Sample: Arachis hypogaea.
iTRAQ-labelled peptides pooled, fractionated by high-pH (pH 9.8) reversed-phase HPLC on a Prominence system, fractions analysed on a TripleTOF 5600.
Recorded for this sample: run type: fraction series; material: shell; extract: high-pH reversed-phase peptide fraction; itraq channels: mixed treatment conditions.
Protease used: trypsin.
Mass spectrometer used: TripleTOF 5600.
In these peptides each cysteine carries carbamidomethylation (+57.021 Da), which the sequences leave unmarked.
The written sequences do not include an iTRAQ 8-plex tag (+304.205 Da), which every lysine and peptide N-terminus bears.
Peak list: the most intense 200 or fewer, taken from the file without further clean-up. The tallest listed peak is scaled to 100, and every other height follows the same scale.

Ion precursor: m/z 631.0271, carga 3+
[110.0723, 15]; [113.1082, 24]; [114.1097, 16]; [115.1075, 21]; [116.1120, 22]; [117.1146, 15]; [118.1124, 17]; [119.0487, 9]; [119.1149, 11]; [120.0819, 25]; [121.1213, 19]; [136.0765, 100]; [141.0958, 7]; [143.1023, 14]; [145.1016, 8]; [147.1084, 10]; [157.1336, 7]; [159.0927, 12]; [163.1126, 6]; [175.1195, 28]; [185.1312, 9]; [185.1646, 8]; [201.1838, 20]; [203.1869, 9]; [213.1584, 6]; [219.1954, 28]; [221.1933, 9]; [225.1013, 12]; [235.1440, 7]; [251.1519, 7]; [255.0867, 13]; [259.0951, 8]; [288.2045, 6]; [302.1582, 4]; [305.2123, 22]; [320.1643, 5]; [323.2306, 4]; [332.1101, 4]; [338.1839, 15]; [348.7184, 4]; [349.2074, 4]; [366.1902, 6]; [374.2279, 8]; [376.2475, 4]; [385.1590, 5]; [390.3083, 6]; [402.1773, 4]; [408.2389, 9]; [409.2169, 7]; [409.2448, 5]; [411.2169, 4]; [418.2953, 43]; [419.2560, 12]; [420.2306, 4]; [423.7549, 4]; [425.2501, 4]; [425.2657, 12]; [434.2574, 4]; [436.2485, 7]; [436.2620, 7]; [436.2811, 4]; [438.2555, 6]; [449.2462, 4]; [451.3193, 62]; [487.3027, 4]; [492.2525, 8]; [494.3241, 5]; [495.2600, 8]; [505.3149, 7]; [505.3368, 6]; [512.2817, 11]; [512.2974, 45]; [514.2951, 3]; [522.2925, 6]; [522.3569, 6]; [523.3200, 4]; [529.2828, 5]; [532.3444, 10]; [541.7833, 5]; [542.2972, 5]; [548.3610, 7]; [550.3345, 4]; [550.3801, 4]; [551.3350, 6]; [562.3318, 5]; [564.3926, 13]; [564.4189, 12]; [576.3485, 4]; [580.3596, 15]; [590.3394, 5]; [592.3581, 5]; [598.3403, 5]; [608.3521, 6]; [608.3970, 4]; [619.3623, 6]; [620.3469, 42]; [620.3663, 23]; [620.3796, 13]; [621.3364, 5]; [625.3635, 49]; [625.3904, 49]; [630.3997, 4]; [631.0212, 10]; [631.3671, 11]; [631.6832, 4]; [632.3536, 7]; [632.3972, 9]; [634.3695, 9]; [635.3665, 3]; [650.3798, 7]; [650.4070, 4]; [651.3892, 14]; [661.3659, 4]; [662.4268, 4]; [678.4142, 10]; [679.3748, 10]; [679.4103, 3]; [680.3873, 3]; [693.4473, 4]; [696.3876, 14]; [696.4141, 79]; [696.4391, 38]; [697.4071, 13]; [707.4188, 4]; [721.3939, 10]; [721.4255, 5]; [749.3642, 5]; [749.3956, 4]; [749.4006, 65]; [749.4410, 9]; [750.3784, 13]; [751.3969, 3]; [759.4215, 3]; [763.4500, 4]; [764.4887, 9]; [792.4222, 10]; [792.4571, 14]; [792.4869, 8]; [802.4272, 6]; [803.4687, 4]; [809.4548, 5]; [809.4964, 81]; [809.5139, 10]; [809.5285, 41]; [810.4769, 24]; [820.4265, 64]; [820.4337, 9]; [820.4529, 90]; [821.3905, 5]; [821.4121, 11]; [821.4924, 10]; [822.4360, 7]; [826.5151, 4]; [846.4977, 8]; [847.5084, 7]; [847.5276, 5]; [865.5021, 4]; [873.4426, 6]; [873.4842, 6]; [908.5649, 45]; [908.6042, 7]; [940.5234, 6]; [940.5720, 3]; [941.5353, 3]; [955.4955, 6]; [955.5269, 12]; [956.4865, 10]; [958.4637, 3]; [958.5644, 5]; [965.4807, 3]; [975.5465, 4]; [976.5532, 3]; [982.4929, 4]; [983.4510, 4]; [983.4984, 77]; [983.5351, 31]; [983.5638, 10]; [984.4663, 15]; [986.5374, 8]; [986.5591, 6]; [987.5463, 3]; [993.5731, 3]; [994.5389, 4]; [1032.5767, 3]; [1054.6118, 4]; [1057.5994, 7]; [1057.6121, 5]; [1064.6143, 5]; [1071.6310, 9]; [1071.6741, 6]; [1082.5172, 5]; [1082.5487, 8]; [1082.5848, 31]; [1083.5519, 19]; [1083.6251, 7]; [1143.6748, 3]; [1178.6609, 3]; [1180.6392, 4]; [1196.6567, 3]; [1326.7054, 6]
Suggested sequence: LSDEAYVIALSHIR
Posterior probability: 0.99
Theoretical neutral mass: 1890.0518 Da
Precursor error: +4.1 ppm
Matched intensity: 42%
Bond coverage: 13 of 13
Measured neutral mass: 1890.059 Da
Order not shown by the fragments: none
Annotated peaks: 175.1195 (y1), 288.2045 (y2), 425.2657 (y3), 512.2974 (y4), 625.3904 (y5), 696.4141 (y6), 809.4964 (y7), 908.5649 (y8), 1071.6310 (y9), 418.2953 (b1), 505.3368 (b2), 620.3469 (b3), 749.4006 (b4), 820.4337 (b5), 983.4984 (b6), 1082.5848 (b7), 802.4272 (b12++), 408.2389 (y3-NH3), 495.2600 (y4-NH3), 608.3521 (y5-NH3), 678.4142 (y6-H2O), 792.4869 (y7-NH3), 1054.6118 (y9-NH3), 965.4807 (b6-H2O), 390.3083 (a1), 592.3581 (a3), 631.0212 (prec+++), 185.1646 (internal-VI-CO), 213.1584 (internal-VI), 251.1519 (internal-HI), 332.1101 (internal-SDE), 338.1839 (internal-LSH), 409.2169 (internal-ALSH), 110.0723 (immonium H), 136.0765 (immonium Y), 305.2123 (tag ion), 113.1082 (tag reporter), 114.1097 (tag reporter), 115.1075 (tag reporter), 116.1120 (tag reporter), 117.1146 (tag reporter), 118.1124 (tag reporter), 119.1149 (tag reporter), 121.1213 (tag reporter), 409.2448 (y3-NH3 isotope)